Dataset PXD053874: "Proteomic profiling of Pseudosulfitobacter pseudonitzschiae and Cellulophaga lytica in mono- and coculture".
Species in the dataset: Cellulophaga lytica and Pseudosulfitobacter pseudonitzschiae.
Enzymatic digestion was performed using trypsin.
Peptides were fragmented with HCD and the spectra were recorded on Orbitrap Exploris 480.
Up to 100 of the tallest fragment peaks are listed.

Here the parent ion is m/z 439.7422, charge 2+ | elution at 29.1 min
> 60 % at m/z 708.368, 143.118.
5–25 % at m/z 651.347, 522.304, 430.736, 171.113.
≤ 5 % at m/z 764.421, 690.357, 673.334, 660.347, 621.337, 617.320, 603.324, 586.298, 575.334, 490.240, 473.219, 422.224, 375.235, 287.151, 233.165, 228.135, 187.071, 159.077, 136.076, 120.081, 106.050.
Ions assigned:
106.05 y1
375.24 y3
522.30 y4
651.35 y5
708.37 y6
171.11 b2
228.14 b3
660.35 b6
690.36 y6-H2O
143.12 a2
430.74 precursor-H2O++
159.08 GE-CO internal
187.07 GE internal
490.24 GEFR internal
120.08 Imm-F
Best hit: GIGEFRLS - 99%
Modifications: none
Chemical formula: C39H63N11O12
Monoisotopic mass: 877.4658 Da
Share of listed intensity explained: 93%
Bond coverage: 6 of 7
Protein: OmpA/MotB domain protein (Celly_1243, F0RGP2)
Neutral mass: 877.470 Da
Termini: one end was not made by the enzyme
Stretches of unproven order: G1-I2